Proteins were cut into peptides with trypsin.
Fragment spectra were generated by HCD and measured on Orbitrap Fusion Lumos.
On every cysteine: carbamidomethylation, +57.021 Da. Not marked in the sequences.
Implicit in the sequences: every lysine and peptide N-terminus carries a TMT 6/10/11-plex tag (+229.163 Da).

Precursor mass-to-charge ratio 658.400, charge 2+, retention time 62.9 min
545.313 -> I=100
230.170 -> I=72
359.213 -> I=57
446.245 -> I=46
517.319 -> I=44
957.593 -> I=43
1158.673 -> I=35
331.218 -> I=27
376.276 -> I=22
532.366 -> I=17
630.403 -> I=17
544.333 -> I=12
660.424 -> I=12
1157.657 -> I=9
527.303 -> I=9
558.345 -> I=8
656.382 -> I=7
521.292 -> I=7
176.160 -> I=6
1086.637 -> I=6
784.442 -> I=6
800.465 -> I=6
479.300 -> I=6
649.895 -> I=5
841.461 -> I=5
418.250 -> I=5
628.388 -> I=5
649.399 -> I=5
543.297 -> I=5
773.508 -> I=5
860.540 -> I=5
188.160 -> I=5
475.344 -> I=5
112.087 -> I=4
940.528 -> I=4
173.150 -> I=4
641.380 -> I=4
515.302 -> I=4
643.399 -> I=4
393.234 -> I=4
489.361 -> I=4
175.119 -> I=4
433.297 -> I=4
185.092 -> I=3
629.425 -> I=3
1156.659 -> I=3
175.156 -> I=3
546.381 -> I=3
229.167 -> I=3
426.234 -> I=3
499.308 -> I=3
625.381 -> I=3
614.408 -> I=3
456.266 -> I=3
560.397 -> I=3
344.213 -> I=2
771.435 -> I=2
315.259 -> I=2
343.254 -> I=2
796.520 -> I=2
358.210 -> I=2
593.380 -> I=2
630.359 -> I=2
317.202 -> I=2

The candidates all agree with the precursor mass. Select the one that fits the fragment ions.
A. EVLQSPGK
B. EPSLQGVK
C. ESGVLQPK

(B)
How many b and y ions does each candidate match? 6 for A, 15 for B and 6 for C.

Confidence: high
Matched peaks:
ion	m/z
whole tag	230.170
b1	359.213
y7	957.593
a1	331.218
y1	376.276
y3	532.366
y4	660.424
b4	656.382
b5	784.442
y7++	479.300
p-NH3++	649.895
b6	841.461
a4	628.388
p-H2O++	649.399
b3	543.297
y5	773.508
y6	860.540
y2	475.344
b7	940.528
a3	515.302
y4-NH3	643.399
int(PSLQ)	426.234
b2	456.266